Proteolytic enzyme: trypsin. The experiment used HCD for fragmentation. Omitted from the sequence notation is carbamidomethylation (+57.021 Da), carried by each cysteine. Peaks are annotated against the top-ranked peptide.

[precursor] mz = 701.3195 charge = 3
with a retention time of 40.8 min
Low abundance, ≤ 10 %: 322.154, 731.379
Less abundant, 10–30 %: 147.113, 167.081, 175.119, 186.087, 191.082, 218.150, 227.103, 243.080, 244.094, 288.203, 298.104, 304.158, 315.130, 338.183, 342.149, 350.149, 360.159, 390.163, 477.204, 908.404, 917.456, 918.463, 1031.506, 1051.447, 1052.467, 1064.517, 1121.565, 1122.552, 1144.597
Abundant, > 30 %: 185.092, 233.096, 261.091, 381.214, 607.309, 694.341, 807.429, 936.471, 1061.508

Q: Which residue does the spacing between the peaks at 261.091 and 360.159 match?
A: They sit 99.068 apart, and that matches valine (V) (residue mass 99.068).

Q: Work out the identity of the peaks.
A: 147.113: y1 +K; 218.150: y2 +A; 381.214: y3 +Y; 607.309: y5 +PE; 304.158: y5(2+); 694.341: y6 +S; 807.429: y7 +L; 936.471: y8 +E; 1064.517: y9 +Q; 261.091: b2 +EM; 360.159: b3 +V; 918.463: y8-H2O; 243.080: b2-H2O; 342.149: b3-H2O; 233.096: a2; 167.081: int(SP-H2O); 185.092: int(SP); 186.087: int(GQ); 227.103: int(PE); 244.094: int(ADG); 315.130: int(GQE); 390.163: int(PEY)

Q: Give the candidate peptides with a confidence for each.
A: EMVYGSADGAGQELSPEYAK (confident)